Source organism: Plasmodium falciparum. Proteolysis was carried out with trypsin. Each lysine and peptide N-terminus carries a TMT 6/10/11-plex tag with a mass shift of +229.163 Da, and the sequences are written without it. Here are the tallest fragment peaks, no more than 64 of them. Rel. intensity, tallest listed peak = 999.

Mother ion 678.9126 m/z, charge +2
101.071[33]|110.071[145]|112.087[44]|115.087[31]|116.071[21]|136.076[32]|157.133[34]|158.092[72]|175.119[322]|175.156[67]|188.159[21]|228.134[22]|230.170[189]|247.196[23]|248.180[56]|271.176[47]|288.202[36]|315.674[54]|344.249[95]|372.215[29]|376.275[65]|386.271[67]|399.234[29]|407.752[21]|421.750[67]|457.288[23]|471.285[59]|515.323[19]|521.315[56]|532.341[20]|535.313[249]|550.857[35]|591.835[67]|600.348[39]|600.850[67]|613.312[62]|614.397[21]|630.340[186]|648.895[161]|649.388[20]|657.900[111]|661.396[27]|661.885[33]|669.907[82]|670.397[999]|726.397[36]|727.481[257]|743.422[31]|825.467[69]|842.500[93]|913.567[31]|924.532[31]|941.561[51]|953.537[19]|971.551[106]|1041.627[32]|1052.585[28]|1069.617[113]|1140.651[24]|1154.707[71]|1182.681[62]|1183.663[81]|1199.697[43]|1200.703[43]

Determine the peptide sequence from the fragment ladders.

The precursor, m/z 678.9126 with charge state 2+, has neutral mass 1355.811 Da.

Stepping through the y ions from the C-terminus, beginning from water plus a proton (19.018):
y1 175.119: +156.101 = R
y2 288.202: +113.083 = L/I
y 614.397: +326.195 = a stretch that the mass alone does not identify
y 727.481: +113.084 = L/I
y 971.551: +244.070 = maybe D + E, or M(+15.99) + P; order not shown
MH+ - last y ion: 385.27 = R with the terminal +229.16

In the b series, reading runs from the N-terminus and begins at a proton (1.007):
b1 386.271: +385.264 = R with the terminal +229.16
b3 630.340: +244.069 = maybe D + E, or M(+15.99) + P; order not shown
b4 743.422: +113.082 = L/I
b5 842.500: +99.078 = V
b6 941.561: +99.061 = V
b7 1069.617: +128.056 = Q
Beyond the last b ion, up to the whole peptide (MH+, less water): 269.19 = maybe L/I + R; order not shown

Sequence with mass gaps: R[gap 244.069]LVVQLR. Leu and Ile weigh the same, so both are written L.

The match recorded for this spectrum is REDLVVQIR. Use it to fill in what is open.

- ED: calculated 244.070, observed 244.069
Its calculated mass is 1355.809 Da, and the precursor gives 1355.811.

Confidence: 99%
Peaks accounted for:
101.071  Imm-Q
112.087  Imm-R-NH3
158.092  y1-NH3
175.119  y1
228.134  internal VQ
230.170  whole tag
271.176  y2-NH3
288.202  y2
372.215  b4^2+
386.271  b1
399.234  y3-NH3
421.750  b5^2+
471.285  b6^2+
535.313  b7^2+
613.312  b3-NH3
614.397  y5
630.340  b3
669.907  parent-H2O^2+
670.397  parent-NH3^2+
726.397  b4-NH3
727.481  y6
743.422  b4
825.467  b5-NH3
842.500  b5
913.567  a6
924.532  b6-NH3
941.561  b6
953.537  y8-H2O
971.551  y8
1041.627  a7
1052.585  b7-NH3
1069.617  b7